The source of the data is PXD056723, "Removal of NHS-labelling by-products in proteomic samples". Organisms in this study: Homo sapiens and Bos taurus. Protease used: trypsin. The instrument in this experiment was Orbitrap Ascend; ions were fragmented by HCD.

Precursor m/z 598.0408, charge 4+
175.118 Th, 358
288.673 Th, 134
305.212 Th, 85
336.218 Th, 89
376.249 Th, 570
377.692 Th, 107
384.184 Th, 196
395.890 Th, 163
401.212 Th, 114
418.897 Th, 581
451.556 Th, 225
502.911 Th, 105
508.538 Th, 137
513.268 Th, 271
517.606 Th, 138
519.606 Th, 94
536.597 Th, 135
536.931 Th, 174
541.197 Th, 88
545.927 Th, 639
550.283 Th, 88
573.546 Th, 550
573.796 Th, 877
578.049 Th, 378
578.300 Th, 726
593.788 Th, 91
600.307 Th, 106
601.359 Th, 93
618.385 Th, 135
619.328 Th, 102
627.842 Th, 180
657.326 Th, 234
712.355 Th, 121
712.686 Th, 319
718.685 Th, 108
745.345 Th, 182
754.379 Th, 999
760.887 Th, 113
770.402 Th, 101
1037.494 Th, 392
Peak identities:
175.118 y1
401.212 y3
600.307 y6
657.326 y7
754.379 y8
377.692 y8(2+)
1037.494 y11
288.673 b2(2+)
395.890 b8(3+)
451.556 b9(3+)
502.911 b11(3+)
545.927 b12(3+)
384.184 y3-17
770.402 b5-17
627.842 b9-98(2+)
573.546 parent-98(4+)
593.788 parent-17(4+)
305.212 intact tag
573.796 parent-98(4+)+i
Suggested sequence: [TMTpro]-RDGPGLERS[Phospho]PGEPGGAAPER
ID confidence: 90%
Modified residues: a TMTpro tag on the N-terminus and phosphorylation on S9
Molecular formula: C90[13C]7H159N30[15N]2O36P
Precursor mass error: -7.0 ppm
Matched intensity: 55%
Source protein: NAD-dependent protein deacetylase sirtuin-1 (SIRT1, Q96EB6)
Organism: Homo sapiens
Neutral mass: 2388.134 Da
Order not fixed by the main ion series: R1-D2, G3-R8, P10-G11, G15-A17, P18-E19